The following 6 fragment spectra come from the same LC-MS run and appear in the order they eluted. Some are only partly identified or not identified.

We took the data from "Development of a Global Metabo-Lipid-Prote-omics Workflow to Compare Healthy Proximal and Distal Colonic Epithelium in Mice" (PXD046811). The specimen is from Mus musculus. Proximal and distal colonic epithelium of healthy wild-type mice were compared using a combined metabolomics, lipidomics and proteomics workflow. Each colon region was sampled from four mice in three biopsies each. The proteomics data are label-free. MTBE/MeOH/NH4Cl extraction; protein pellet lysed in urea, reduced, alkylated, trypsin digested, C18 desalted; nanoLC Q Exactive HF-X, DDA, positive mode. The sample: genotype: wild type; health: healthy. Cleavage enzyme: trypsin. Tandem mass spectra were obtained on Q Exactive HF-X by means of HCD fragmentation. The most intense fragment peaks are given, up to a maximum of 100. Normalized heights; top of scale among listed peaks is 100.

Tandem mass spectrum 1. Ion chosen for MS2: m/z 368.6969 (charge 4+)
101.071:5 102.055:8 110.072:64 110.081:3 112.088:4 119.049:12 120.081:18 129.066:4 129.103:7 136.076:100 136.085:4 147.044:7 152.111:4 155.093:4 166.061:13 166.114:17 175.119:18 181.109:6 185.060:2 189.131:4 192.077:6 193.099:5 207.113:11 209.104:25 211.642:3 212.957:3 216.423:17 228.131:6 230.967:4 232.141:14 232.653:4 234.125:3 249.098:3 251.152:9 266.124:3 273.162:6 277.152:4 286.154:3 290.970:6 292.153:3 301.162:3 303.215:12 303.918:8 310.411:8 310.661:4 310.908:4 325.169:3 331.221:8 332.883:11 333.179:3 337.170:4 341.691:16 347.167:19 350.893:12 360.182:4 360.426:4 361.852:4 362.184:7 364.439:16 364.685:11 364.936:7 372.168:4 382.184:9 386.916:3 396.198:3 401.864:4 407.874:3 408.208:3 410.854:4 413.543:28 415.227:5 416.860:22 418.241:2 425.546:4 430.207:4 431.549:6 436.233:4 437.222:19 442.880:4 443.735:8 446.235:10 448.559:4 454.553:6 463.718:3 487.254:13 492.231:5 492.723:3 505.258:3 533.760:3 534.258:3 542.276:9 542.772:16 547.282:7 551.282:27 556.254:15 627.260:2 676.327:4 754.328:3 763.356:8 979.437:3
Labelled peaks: y1 = 175.119, y2 = 232.141, y3 = 347.167, y4 = 446.235, y5^2+ = 292.153, y7^2+ = 430.207, y11^3+ = 448.559, b2^2+ = 129.103, b7-18^2+ = 436.233, b8-17^2+ = 505.258, prec-17^4+ = 364.439, Q immonium = 101.071, E immonium = 102.055, H immonium = 110.072, R-17 immonium = 112.088, F immonium = 120.081
Proposed peptide: KKVQEFEHVN[Deamidated]GR
Conf.: likely, 75%
Alternatives: nothing close
Neutral mass: 1470.758 Da

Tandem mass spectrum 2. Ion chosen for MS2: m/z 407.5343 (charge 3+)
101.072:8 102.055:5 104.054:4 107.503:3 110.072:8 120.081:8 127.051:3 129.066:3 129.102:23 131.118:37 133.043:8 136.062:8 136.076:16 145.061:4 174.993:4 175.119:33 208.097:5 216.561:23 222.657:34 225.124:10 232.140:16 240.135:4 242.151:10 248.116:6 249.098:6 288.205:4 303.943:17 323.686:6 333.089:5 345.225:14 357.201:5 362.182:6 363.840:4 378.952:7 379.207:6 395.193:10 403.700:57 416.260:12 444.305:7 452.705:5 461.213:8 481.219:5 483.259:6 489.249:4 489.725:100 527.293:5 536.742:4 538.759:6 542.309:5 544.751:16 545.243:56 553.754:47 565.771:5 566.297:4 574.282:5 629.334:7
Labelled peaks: y1 = 175.119, y3 = 444.305, y3^2+ = 222.657, y5^2+ = 323.686, y6^2+ = 403.700, y7^2+ = 461.213, y8^2+ = 489.725, y9^2+ = 553.754, b2 = 242.151, y4-17 = 542.309, y5-17 = 629.334, y7-17^2+ = 452.705, y9-18^2+ = 544.751, y9-17^2+ = 545.243, b2-17 = 225.124, internal GDC[Carbamidomethyl] = 333.089, Q immonium = 101.072, C(cam) immonium = 133.043
Proposed peptide: LQGDC[Carbamidomethyl]SDLRR selected as M+1
Conf.: confident, 99%
Alternatives: nothing close
Mods: carbamidomethylation on C5
Neutral mass: 1219.581 Da (M+1 peak)

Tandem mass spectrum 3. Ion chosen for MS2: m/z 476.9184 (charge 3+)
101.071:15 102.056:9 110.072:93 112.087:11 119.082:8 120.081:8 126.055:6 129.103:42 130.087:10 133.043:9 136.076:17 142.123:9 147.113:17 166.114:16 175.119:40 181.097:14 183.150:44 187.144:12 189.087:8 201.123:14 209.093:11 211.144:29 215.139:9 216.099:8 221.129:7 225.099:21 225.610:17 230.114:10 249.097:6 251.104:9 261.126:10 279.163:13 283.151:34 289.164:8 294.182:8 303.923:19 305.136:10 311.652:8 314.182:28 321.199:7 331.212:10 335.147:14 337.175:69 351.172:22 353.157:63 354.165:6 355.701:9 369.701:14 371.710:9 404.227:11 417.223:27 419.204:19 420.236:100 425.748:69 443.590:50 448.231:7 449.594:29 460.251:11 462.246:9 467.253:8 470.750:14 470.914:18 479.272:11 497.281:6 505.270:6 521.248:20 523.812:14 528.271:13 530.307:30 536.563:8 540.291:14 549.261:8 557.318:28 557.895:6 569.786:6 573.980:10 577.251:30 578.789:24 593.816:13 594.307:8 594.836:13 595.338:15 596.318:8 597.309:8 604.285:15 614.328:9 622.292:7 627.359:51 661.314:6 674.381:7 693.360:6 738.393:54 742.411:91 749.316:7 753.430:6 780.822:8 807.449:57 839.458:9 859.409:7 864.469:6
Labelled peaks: y1 = 175.119, y2 = 289.164, y3 = 417.223, y4 = 530.307, y5 = 627.359, y5^2+ = 314.182, y6^2+ = 355.701, y7 = 807.449, y7^2+ = 404.227, b2 = 225.099, b3 = 353.157, b4^2+ = 225.610, b5 = 521.248, b5^2+ = 261.126, b6 = 622.292, b6^2+ = 311.652, y6-17 = 693.360, y11-18^2+ = 593.816, y11-17^2+ = 594.307, b3-18 = 335.147, b6-18 = 604.285, b7-18^2+ = 351.172, prec-18^3+ = 470.914, internal T[Dehydrated]PL = 294.182, Q immonium = 101.071, H immonium = 110.072, R-17 immonium = 112.087
Proposed peptide: HSQPATPT[Dehydrated]PLQNR
Conf.: probable, 90%
Alternatives: nothing close
Mods: dehydration on T8
Neutral mass: 1427.733 Da

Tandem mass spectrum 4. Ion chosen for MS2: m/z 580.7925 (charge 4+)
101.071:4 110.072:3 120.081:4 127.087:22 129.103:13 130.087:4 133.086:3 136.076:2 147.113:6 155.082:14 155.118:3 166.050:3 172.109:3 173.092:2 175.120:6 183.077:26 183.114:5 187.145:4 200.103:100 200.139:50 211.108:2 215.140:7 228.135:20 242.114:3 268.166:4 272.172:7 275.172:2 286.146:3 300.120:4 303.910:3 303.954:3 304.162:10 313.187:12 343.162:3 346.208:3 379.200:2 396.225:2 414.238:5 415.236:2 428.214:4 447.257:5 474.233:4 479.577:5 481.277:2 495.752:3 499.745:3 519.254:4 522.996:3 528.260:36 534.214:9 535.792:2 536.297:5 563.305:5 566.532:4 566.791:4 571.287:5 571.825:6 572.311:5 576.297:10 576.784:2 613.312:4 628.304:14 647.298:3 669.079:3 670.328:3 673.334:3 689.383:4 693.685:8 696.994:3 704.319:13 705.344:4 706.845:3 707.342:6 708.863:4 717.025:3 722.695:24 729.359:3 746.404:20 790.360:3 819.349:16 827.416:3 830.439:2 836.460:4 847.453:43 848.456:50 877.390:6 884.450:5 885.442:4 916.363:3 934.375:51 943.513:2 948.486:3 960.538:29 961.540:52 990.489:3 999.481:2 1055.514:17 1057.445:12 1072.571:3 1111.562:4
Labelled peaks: y1 = 175.120, y2 = 304.162, y4 = 474.233, y5 = 571.287, y5^2+ = 286.146, y6 = 628.304, y8 = 885.442, y10 = 1055.514, y10^2+ = 528.260, y12^2+ = 613.312, y13^2+ = 670.328, y14^3+ = 479.577, y21^3+ = 693.685, y22^3+ = 722.695, b2 = 155.082, b3 = 242.114, b9 = 827.416, b13^2+ = 576.784, y10-18^2+ = 519.254, a2 = 127.087, internal P[Oxidation]GE = 300.120, internal KGPP[Oxidation] = 396.225, internal P[Oxidation]GEK = 428.214, F immonium = 120.081
Proposed peptide: GPSGFRGPAGPNGIP[Oxidation]GEKGPP[Oxidation]GER
Conf.: likely, 70%
Alternatives: nothing close
Neutral mass: 2319.141 Da

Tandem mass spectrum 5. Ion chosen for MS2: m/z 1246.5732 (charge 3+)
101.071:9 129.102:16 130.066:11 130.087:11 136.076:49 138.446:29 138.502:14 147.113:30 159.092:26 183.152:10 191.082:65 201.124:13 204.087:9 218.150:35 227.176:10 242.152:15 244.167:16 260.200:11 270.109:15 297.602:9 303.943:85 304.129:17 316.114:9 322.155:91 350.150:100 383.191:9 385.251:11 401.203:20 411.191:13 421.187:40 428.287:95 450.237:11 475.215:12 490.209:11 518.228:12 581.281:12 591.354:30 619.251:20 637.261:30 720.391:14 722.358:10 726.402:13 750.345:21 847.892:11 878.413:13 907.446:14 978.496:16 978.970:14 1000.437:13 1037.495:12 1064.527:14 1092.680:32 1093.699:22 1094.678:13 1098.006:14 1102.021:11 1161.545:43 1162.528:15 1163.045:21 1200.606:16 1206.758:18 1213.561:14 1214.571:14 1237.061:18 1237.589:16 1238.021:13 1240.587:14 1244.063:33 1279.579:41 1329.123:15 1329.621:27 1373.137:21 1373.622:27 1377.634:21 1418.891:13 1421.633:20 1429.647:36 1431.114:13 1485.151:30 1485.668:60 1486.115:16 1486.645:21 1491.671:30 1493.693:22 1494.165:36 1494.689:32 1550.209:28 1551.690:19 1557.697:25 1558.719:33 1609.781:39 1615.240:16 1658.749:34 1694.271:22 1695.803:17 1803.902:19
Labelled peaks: y1 = 147.113, y2 = 218.150, y4 = 428.287, y5 = 591.354, y6 = 720.391, y8 = 1037.495, y13 = 1557.697, y14^2+ = 847.892, y18^2+ = 1098.006, y19^2+ = 1162.528, y20^2+ = 1244.063, y21^2+ = 1279.579, y22^2+ = 1329.123, y25^2+ = 1494.165, y27^2+ = 1615.240, y28^2+ = 1658.749, y29^2+ = 1694.271, b2 = 350.150, b3 = 421.187, b5 = 637.261, b6 = 750.345, b7 = 878.413, y1-18 = 129.102, y1-17 = 130.087, y2-17 = 201.124, y10-17 = 1240.587, y24-17^2+ = 1421.633, y25-18^2+ = 1485.151, y25-17^2+ = 1485.668, b4-18 = 490.209, b5-18 = 619.251, a2 = 322.155, internal LQ = 242.152, internal ASEL = 401.203, Q immonium = 101.071, Y immonium = 136.076, W immonium = 159.092, y22^2+ isotope = 1329.621
Proposed peptide: YWASELQN[Deamidated]SVAYEC[Carbamidomethyl]VQLHGGWGYMWEYPIAK selected as M+1
Conf.: unlikely, 35%
Alternatives: YWASELQ[Deamidated]NSVAYEC[Carbamidomethyl]VQLHGGWGYMWEYPIAK selected as M+1, unlikely, 30%; YWASELQNSVAYEC[Carbamidomethyl]VQLHGGWGYMWEYPIAK selected as M+2, unlikely, 25%
Neutral mass: 3736.698 Da (M+1 peak)

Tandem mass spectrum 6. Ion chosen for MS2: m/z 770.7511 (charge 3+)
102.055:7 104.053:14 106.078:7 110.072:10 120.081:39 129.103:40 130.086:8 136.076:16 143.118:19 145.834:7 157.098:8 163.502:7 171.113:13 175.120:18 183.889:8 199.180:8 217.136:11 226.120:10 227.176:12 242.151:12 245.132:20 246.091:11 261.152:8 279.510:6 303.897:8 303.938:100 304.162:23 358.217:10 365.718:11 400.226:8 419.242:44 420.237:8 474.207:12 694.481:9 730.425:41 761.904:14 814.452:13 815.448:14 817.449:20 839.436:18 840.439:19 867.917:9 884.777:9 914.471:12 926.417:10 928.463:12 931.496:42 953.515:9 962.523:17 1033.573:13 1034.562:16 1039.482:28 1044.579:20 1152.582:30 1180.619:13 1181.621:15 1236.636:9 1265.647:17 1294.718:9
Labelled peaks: y1 = 175.120, y3 = 419.242, y6 = 730.425, y6^2+ = 365.718, y7 = 817.449, y8 = 931.496, y9 = 1044.579, b7 = 926.417, b8 = 1039.482, b9 = 1152.582, b10 = 1265.647, y7-18^2+ = 400.226, y8-17 = 914.471, E immonium = 102.055, M immonium = 104.053, F immonium = 120.081
Proposed peptide: KMFENEFLLLLNSPTIPFR selected as M+1
Conf.: confident, 99%
Alternatives: nothing close
Mods: none
Neutral mass: 2309.231 Da (M+1 peak)